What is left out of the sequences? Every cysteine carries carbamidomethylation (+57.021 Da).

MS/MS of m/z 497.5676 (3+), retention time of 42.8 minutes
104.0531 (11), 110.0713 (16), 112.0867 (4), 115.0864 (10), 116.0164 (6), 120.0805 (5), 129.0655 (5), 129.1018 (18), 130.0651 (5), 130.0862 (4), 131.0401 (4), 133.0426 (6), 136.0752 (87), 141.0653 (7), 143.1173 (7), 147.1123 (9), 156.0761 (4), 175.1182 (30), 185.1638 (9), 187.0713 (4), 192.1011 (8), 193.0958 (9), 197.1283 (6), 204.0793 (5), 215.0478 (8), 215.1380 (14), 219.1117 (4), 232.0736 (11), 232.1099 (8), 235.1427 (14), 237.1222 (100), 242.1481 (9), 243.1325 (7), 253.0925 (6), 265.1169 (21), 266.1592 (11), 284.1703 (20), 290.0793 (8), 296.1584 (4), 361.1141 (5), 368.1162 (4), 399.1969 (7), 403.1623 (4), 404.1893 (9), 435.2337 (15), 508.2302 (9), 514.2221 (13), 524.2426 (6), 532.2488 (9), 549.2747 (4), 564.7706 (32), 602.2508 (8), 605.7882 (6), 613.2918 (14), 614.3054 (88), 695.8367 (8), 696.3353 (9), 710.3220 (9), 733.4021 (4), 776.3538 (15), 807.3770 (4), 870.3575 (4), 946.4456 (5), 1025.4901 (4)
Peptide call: ACELAGIYVDDHK, probability 99%
PTMs: only the fixed ones
Molecular formula: C64H99N17O22S
Theoretical neutral mass: 1489.6871 Da
Intensity explained: 34%
Protein match: Bifunctional protein FolD (folD, A0A0K2G8C4)
Organism: Nitrospira moscoviensis
Observed mass: 1489.681 Da
Annotation: 110.0713 (immonium H), 129.1018 (y(1)-H2O), 130.0862 (y(1)-NH3), 133.0426 (immonium C(cam)), 136.0752 (immonium Y), 147.1123 (y(1)), 204.0793 (a(2)), 232.0736 (b(2)), 242.1481 (internal LAG), 266.1592 (y(2)-H2O), 284.1703 (y(2)), 361.1141 (b(3)), 368.1162 (internal DDH), 399.1969 (y(3)), 403.1623 (internal CEL), 514.2221 (y(4)), 602.2508 (b(6)), 613.2918 (y(5)), 710.3220 (y(12) 2+), 776.3538 (y(6)), 946.4456 (y(8))

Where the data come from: Sample source (organism): Nitrospira moscoviensis. Conditions of this sample: run type: fraction series; strain: M-1; genome: NZ_CP011801.1; material: cells; medium: NOB mineral salts medium with nitrite; setting: membrane bioreactor, steady state; extract: soluble protein fraction, high pH reversed-phase fractionated; fraction: high pH fraction 3. The proteins underwent trypsin digestion. Data acquired on Q Exactive.